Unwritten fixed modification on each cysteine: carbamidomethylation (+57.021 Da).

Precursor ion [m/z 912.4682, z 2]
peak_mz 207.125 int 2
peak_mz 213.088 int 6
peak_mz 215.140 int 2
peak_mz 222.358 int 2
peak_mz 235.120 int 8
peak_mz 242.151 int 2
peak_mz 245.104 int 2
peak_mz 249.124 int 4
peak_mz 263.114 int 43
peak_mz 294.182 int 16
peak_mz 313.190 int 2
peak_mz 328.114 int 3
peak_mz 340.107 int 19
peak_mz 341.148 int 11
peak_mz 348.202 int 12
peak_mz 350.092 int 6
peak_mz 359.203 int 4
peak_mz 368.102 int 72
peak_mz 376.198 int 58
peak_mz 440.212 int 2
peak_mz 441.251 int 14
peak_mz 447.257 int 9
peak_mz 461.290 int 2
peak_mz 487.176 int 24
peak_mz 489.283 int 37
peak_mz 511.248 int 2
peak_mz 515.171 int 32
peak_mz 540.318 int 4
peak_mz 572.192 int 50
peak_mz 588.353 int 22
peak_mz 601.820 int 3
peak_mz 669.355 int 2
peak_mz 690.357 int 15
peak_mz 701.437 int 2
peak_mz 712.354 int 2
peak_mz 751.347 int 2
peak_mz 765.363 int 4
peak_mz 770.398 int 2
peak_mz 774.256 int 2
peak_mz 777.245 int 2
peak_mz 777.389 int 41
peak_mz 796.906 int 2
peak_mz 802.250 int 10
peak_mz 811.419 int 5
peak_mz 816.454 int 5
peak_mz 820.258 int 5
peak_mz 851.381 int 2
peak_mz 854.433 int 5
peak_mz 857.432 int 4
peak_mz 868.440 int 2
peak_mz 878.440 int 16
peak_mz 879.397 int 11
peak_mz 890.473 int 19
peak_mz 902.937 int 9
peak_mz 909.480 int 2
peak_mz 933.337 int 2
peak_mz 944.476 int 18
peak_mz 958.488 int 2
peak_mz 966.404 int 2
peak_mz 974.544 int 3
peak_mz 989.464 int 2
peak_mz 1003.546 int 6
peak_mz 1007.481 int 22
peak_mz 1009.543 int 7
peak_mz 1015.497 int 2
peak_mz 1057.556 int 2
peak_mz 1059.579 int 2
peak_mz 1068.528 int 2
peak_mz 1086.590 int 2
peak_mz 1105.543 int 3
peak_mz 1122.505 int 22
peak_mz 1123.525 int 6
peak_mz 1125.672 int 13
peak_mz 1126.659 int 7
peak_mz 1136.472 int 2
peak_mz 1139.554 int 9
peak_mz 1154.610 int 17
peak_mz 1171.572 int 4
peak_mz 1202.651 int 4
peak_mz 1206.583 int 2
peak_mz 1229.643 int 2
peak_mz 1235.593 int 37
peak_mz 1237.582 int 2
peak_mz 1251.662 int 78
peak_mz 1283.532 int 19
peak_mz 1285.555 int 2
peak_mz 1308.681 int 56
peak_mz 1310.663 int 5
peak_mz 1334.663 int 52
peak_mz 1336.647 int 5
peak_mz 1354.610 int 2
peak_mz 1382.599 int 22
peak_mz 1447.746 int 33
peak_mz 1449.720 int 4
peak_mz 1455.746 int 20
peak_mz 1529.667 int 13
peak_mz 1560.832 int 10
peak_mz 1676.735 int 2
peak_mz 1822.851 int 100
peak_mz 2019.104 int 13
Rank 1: not identified

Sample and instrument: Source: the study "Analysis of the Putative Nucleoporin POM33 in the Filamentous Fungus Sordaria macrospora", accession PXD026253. The sample under study is from Sordaria macrospora. Sample details: material: mycelium; medium: biomalt maize medium (BMM), liquid; time: 3 days growth; extract: anti-TagRFP-T pulldown, in-gel tryptic digest. The protease here was trypsin. Source instrument: Q Exactive HF. Where isotope peaks gave a fragment's charge, it was converted to its singly charged m/z.